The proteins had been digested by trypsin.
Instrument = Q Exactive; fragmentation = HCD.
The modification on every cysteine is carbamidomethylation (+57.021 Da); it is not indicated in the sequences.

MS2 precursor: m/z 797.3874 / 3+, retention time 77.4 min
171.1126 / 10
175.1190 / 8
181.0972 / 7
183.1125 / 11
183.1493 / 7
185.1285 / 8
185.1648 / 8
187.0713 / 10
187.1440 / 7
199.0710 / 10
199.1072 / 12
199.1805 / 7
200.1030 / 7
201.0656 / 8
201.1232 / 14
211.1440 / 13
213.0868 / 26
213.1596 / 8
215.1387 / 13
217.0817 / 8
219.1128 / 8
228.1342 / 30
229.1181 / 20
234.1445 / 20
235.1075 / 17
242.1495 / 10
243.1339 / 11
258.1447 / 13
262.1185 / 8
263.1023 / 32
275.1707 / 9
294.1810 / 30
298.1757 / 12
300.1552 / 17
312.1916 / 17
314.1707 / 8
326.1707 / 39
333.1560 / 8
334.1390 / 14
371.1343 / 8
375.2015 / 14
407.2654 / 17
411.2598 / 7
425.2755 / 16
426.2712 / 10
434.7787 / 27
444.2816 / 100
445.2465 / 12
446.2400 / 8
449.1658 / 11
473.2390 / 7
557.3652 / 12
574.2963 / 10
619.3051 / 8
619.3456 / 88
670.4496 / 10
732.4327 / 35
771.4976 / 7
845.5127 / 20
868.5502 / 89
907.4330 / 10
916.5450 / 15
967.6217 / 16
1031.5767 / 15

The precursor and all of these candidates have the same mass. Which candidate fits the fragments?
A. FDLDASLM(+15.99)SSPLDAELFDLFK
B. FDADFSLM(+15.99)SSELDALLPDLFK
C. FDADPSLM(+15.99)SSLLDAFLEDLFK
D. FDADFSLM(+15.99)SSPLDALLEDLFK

Option B: FDADFSLM(+15.99)SSELDALLPDLFK.

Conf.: very high
Fragment ions: a2 (235.1075), b2 (263.1023), y2 (294.1810), int LDA (300.1552), int LPD (326.1707), b3 (334.1390), y3 (407.2654), b4 (449.1658), int PDLF (473.2390), y5 (619.3456), y6 (732.4327), y7 (845.5127), y8 (916.5450), y9 (1031.5767)